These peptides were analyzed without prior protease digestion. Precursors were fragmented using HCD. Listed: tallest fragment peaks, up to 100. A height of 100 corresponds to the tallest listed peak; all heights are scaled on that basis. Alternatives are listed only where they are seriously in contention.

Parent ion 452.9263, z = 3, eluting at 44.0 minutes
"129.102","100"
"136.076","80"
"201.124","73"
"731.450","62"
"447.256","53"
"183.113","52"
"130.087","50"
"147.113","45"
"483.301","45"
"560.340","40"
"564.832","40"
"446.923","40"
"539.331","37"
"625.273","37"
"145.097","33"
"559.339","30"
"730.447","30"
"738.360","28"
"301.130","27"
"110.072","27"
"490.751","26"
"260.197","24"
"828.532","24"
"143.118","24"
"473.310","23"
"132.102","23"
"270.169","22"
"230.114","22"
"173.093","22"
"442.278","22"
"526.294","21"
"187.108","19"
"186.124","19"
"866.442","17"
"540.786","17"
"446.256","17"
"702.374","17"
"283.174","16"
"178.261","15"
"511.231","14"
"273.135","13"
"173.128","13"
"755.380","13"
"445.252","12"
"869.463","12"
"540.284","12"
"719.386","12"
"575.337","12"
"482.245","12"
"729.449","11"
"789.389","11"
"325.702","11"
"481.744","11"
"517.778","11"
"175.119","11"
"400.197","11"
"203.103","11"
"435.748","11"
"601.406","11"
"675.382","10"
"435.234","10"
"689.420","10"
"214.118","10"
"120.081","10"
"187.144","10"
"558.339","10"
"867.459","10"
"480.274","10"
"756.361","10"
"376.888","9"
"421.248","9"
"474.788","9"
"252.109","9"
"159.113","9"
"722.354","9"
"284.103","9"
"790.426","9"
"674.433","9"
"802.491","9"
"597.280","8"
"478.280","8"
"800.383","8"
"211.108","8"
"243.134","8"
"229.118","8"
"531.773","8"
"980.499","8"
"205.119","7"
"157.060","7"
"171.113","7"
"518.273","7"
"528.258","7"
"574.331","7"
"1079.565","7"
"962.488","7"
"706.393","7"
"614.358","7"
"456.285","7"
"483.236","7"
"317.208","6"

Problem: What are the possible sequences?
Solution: EVYHNLKNVIK
Estimated confidence: 99%

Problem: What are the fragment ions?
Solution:
| m/z | ion |
|---|---|
| 110.072 | H immonium |
| 129.102 | y1-H2O |
| 130.087 | y1-NH3 |
| 136.076 | Y immonium |
| 147.113 | y1 |
| 201.124 | a2 |
| 211.108 | b2-H2O |
| 229.118 | b2 |
| 260.197 | y2 |
| 376.888 | y9+++ |
| 400.197 | internal VYH |
| 446.923 | precursor-H2O+++ |
| 447.256 | precursor-NH3+++ |
| 456.285 | y4-NH3 |
| 473.310 | y4 |
| 474.788 | y8-NH3++ |
| 483.301 | y8++ |
| 490.751 | b8-H2O++ |
| 511.231 | b4-H2O |
| 528.258 | internal YHNL |
| 540.284 | b9-H2O++ |
| 540.786 | b9-NH3++ |
| 564.832 | y9++ |
| 601.406 | y5 |
| 614.358 | y10++ |
| 625.273 | b5-H2O |
| 738.360 | b6-H2O |
| 756.361 | b6 |
| 828.532 | y7 |
| 866.442 | b7-H2O |
| 980.499 | b8-H2O |
| 1079.565 | b9-H2O |